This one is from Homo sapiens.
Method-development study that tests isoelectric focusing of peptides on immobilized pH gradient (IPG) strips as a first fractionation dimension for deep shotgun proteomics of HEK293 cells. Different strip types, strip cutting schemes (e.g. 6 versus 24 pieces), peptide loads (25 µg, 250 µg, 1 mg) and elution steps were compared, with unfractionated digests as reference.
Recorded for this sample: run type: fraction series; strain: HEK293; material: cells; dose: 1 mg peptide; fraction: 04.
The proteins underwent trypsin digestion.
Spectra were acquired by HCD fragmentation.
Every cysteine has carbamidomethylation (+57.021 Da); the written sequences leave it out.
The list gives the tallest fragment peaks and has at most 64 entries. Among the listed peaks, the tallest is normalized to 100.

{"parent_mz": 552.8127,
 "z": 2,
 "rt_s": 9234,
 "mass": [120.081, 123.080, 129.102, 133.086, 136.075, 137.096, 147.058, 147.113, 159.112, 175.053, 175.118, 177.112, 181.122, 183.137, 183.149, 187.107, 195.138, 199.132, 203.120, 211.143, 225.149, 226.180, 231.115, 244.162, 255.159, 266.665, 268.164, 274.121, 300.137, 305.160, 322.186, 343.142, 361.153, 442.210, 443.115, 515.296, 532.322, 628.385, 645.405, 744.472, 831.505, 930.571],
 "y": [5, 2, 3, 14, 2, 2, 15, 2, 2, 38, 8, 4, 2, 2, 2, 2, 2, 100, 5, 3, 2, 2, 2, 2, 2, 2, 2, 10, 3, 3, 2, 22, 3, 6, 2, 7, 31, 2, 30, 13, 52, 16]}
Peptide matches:
- [+43.0058]-MVSVLPIFR (99%)
Modified residues: carbamylation on the N-terminus
Calculated mass: 1103.6161 Da
Mass error: -4.8 ppm
Intensity explained: 63%
Cleavages seen: 7 of 8
Source protein: NHL repeat-containing protein 2 (NHLRC2, Q8NBF2)
Species: Homo sapiens
Precursor neutral mass: 1103.611 Da
Ions assigned:
* 175.12 = y1
* 322.19 = y2
* 532.32 = y4
* 266.67 = y4 2+
* 645.41 = y5
* 744.47 = y6
* 831.51 = y7
* 930.57 = y8
* 175.05 = b1
* 274.12 = b2
* 361.15 = b3
* 305.16 = y2-NH3
* 515.30 = y4-NH3
* 628.39 = y5-NH3
* 343.14 = b3-H2O
* 442.21 = b4-H2O
* 147.06 = a1
* 159.11 = VS-CO internal
* 183.15 = LP-CO internal
* 187.11 = VS internal
* 211.14 = LP internal
* 120.08 = immonium F